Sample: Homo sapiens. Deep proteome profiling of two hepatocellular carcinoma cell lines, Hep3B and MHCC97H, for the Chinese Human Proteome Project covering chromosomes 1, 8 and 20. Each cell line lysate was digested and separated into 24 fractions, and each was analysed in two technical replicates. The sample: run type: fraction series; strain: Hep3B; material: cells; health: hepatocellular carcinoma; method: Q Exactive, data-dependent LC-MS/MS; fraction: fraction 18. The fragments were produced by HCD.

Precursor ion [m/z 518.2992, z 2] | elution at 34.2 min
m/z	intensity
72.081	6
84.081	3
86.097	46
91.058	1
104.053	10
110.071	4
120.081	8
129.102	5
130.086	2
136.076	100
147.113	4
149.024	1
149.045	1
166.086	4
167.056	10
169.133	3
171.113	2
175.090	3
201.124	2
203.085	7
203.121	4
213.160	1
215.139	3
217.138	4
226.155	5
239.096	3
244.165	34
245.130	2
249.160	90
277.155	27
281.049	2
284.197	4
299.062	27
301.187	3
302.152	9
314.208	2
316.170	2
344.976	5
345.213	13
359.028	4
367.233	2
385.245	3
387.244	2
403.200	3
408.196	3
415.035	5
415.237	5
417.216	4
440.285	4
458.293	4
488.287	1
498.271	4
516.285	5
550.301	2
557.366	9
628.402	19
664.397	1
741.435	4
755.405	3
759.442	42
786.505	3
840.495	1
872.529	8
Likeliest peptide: YLMAVLTPK, almost certain, 99%
Mods: none
Theoretical neutral mass: 1034.5834 Da
Matched intensity: 80%
Source protein: Thiol S-methyltransferase TMT1B (TMT1B, Q6UX53)
Organism: Homo sapiens
Order not fixed by the main ion series: none
Peak assignments: {"72.08": "immonium V", "84.08": "immonium K-NH3", "86.10": "immonium L/I", "104.05": "immonium M", "129.10": "y1-H2O", "130.09": "y1-NH3", "136.08": "immonium Y", "147.11": "y1", "171.11": "AV internal", "175.09": "MA-CO internal", "203.09": "MA internal", "213.16": "VL internal", "215.14": "LT internal", "217.14": "LM-CO internal", "226.16": "y2-H2O", "244.17": "y2", "245.13": "LM internal", "249.16": "a2", "277.16": "b2", "284.20": "AVL internal", "302.15": "MAV internal", "314.21": "VLT internal", "316.17": "LMA internal", "345.21": "y3", "385.25": "AVLT internal", "408.20": "b3", "415.24": "LMAV internal", "440.29": "y4-H2O", "458.29": "y4", "557.37": "y5", "628.40": "y6", "741.44": "y7-H2O", "759.44": "y7", "872.53": "y8"}